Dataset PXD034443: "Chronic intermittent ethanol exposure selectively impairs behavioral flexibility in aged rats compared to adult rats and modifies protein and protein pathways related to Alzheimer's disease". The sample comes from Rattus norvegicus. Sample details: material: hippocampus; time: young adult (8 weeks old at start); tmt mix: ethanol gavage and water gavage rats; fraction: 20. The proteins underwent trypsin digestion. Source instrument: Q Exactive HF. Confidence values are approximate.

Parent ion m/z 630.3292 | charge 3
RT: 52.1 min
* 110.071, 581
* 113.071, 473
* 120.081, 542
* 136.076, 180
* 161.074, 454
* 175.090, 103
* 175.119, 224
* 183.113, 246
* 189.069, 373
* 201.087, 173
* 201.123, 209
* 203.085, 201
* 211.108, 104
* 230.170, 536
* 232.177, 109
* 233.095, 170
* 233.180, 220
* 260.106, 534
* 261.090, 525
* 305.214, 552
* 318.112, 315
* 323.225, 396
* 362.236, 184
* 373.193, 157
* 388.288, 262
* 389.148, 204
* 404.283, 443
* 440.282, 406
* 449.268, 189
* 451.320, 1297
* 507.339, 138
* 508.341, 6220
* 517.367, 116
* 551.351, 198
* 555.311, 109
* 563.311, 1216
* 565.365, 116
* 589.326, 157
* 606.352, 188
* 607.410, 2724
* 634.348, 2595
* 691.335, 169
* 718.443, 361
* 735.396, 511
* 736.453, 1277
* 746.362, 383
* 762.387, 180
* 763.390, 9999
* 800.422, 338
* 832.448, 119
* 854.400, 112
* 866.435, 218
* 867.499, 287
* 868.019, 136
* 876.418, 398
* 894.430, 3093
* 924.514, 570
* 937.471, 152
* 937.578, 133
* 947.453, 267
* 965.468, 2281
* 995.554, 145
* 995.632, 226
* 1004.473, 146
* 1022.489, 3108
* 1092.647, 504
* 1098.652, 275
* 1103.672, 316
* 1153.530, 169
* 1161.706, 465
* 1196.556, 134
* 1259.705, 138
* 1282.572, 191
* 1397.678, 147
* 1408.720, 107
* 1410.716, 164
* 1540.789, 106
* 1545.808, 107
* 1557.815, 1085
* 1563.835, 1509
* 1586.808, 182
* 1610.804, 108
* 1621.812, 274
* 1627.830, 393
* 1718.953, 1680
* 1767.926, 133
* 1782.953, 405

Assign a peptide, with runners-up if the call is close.
[+304.2071]-GSNAEMAGMEVGK[+304.2071] (99%)

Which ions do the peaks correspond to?
161.074,GM-CO internal
175.090,MA-CO internal
189.069,GM internal
201.087,AE internal
203.085,MA internal
233.095,EM-CO internal
260.106,MAG internal
261.090,EM internal
305.214,cleaved tag
318.112,GME internal
362.236,b1
389.148,EMAG internal
449.268,b2
451.320,y1
508.341,y2
563.311,b3
606.352,a4
607.410,y3
634.348,b4
718.443,y4-H2O
735.396,a5
736.453,y4
746.362,b5-NH3
763.390,b5
866.435,a6
867.499,y5
876.418,b6-H2O
894.430,b6
924.514,y6
937.471,a7
947.453,b7-H2O
965.468,b7
995.554,y7
1004.473,b8-H2O
1022.489,b8
1153.530,b9
1282.572,b10

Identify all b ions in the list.
b1, b2, b3, b4, b5, b6, b7, b8, b9 and b10.